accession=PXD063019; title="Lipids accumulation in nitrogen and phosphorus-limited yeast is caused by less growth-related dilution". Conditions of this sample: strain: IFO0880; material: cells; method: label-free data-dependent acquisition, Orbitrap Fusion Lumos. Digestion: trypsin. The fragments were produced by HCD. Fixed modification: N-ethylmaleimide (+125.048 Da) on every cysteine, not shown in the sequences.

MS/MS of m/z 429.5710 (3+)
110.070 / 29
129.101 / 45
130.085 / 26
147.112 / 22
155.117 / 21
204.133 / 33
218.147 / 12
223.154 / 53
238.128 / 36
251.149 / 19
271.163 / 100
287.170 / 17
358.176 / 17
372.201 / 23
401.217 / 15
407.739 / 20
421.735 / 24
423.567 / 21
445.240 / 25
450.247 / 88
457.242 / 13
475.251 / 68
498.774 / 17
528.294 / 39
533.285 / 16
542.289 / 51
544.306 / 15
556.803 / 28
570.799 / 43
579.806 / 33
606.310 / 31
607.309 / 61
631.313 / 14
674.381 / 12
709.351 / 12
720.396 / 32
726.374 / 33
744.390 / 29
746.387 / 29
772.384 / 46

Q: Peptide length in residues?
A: Length: 12 residues.

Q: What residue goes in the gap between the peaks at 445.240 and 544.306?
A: Between the peaks lies a gap of 99.066, matching valine (V), for which the residue mass is 99.068.

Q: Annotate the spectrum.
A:
y1-H2O	129.101
y1-NH3	130.085
y1	147.112
y2	204.133
b4++	271.163
b6++	372.201
b7++	421.735
prec-H2O+++	423.567
y5	445.240
b8++	450.247
b9++	498.774
b10-H2O++	533.285
b10++	542.289
y6	544.306
b11++	570.799
b6-NH3	726.374
y8	746.387

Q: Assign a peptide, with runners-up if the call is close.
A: RRLDMAVGPSGK
Confidence in the match: firm, 99%